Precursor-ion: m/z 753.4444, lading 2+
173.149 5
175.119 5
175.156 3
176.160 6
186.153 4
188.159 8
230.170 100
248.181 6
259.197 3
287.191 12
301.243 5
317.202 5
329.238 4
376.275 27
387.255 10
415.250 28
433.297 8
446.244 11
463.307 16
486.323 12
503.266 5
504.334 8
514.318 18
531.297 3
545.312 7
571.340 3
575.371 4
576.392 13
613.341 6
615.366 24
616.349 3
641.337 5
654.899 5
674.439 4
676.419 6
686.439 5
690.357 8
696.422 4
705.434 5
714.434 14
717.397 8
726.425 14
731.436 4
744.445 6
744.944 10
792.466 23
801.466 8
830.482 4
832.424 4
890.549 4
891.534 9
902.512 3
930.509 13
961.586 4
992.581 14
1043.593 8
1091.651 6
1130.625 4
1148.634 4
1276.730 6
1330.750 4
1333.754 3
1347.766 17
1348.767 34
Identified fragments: 376.275 -> y1+ +K[TMT6plex]; 463.307 -> y2+ +S; 576.392 -> y3+ +L; 705.434 -> y4+ +E; 792.466 -> y5+ +S; 891.534 -> y6+ +V; 992.581 -> y7+ +T; 1091.651 -> y8+ +V; 287.191 -> b1+ +[TMT6plex]-G; 415.250 -> b2+ +Q; 514.318 -> b3+ +V; 615.366 -> b4+ +T; 714.434 -> b5+ +V; 801.466 -> b6+ +S; 930.509 -> b7+ +E; 1043.593 -> b8+ +L; 1130.625 -> b9+ +S; 696.422 -> b5-H2O+; 259.197 -> a1+; 387.255 -> a2+; 486.323 -> a3+; 686.439 -> a5+; 902.512 -> a7+; 744.445 -> prec-H2O++; 744.944 -> prec-NH3++; 230.170 -> whole tag
Likeliest peptide: [TMT6plex]-GQVTVSELSK[TMT6plex] - 0.99
Formula: C60[13C]8H118N14[15N]2O21 | Theoretical neutral mass: 1504.8867 Da | Precursor error: -8.2 ppm | Explained intensity: 61% | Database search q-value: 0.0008 | Protein match: Cardiomyopathy-associated protein 5 (CMYA5, A0A3Q2HGQ7) | Position in protein: 2996-3005 | Observed mass: 1504.874 Da | Stretches of unproven order: none
Looks chimeric with: [TMT6plex]-SEVATLTAAGK[TMT6plex], 2+, precursor 753.45. Ions: 433.297 -> y2+; 446.244 -> b2+; 504.334 -> y3+; 545.312 -> b3+; 575.371 -> y4+; 616.349 -> b4+; 676.419 -> y5+; 717.397 -> b5+; 830.482 -> b6+; 890.549 -> y7+; 961.586 -> y8+

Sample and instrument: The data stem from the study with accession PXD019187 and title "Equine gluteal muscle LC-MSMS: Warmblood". The sample material stems from Equus caballus. The sample: strain: Warmblood; material: gluteus medius muscle; mixed groups: myofibrillar myopathy and control horses in one TMT10 set; extract: RIPA buffer protein extract, tryptic peptides. Digestion enzyme: trypsin. Tandem mass spectra were obtained on Q Exactive HF.